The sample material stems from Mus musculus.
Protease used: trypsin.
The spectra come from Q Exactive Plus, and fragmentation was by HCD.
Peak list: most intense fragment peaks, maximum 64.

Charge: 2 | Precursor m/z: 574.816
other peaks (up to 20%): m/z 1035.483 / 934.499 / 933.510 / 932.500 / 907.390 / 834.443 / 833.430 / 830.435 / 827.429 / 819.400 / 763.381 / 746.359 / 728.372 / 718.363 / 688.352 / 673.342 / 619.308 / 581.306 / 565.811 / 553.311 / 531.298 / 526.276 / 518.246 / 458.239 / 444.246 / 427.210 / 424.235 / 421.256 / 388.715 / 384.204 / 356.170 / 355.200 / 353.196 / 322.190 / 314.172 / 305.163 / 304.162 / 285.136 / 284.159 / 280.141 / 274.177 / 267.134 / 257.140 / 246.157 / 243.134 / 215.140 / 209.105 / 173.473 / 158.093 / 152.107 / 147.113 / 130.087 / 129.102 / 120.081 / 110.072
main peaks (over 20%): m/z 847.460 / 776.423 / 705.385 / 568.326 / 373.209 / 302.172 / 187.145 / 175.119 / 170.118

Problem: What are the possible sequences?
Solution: SK(hib)AAHFVFR
Assignment confidence: good, 90%
Lower-ranked matches: none

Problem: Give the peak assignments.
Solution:
175.119 → y1
322.190 → y2
421.256 → y3
568.326 → y4
705.385 → y5
353.196 → y5^2
776.423 → y6
388.715 → y6^2
847.460 → y7
424.235 → y7^2
531.298 → y8^2
302.172 → b2
373.209 → b3
444.246 → b4
581.306 → b5
728.372 → b6
158.093 → y1-17
305.163 → y2-17
688.352 → y5-17
830.435 → y7-17
284.159 → b2-18
355.200 → b3-18
274.177 → a2
553.311 → a5
565.811 → p-18^2
209.105 → internal AH
257.140 → internal HF-28
280.141 → internal AAH
285.136 → internal HF
356.170 → internal AHF
384.204 → internal HFV
427.210 → internal AAHF
110.072 → immonium H
120.081 → immonium F

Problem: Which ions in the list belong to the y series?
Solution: y1, y2, y3, y4, y5, y6, y7 and y8.

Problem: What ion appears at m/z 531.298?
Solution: m/z 531.298 represents y8^2, namely the last 8 residues (KAAHFVFR), charge 2+.